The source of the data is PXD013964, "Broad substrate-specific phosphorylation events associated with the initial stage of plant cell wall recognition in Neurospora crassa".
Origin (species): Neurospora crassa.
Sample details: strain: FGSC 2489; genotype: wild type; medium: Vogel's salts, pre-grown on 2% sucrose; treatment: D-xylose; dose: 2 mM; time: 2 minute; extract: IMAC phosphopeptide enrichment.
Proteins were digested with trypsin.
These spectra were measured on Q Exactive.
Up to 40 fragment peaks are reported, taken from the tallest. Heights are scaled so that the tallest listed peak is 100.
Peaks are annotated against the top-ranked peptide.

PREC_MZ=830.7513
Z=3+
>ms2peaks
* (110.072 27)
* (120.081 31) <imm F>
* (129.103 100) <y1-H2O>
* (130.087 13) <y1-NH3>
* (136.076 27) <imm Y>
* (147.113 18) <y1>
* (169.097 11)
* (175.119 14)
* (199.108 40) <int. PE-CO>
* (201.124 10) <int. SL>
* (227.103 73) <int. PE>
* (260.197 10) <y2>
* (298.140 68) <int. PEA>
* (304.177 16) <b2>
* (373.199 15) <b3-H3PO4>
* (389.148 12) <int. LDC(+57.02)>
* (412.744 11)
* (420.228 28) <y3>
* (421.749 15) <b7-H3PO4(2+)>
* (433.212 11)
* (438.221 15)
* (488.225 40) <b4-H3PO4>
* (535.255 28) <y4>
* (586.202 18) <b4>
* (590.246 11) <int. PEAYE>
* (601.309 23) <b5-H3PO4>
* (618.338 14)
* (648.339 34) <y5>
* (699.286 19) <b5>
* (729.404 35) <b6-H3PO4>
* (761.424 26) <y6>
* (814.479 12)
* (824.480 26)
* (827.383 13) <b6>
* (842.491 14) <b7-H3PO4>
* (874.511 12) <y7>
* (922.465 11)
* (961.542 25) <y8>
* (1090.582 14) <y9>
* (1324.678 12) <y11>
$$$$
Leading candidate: RFS(+79.97)DLKIPEAYESLILDC(+57.02)LK
Match confidence: confident
Next best: none found
Modified residues: phosphorylation on S3 and carbamidomethylation on C18 | Monoisotopic mass: 2489.2277 Da | Precursor mass error: +1.7 ppm | Intensity explained: 84% | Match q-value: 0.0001 | Species: Neurospora crassa | Order taken from the database: R1-F2, S3-D4, I7-E9, A10-Y11